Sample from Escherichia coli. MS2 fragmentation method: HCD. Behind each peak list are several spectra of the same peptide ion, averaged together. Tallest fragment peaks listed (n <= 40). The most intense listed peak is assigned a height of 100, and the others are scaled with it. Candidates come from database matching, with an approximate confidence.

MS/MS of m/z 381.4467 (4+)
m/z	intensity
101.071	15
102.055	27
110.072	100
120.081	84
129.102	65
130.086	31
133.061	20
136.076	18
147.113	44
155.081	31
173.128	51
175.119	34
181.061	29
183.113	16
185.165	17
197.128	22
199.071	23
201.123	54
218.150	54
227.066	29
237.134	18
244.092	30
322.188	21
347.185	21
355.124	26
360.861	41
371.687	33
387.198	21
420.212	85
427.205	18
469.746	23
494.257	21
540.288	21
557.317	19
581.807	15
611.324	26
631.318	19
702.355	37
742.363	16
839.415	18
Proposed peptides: {"VEDQLVHAHFEAK": "99%"}
Elemental formula: C68H103N19O21
Calculated mass: 1521.7576 Da
Matched intensity: 57%
Protein: Cytochrome c-552 (nrfA, P0ABK9)
Protein's organism: Escherichia coli
Residues the ladder does not order: V1-L5, F10-E11
Peak labels:
- y1, 147.11
- y2, 218.15
- y4, 494.26
- y5, 631.32
- y6, 702.36
- y7, 839.42
- y7 2+, 420.21
- y8 2+, 469.75
- y1-H2O, 129.10
- y1-NH3, 130.09
- y10-NH3 2+, 581.81
- a2, 201.12
- internal-VH, 237.13
- internal-DQ, 244.09
- immonium Q, 101.07
- immonium E, 102.06
- immonium H, 110.07
- immonium F, 120.08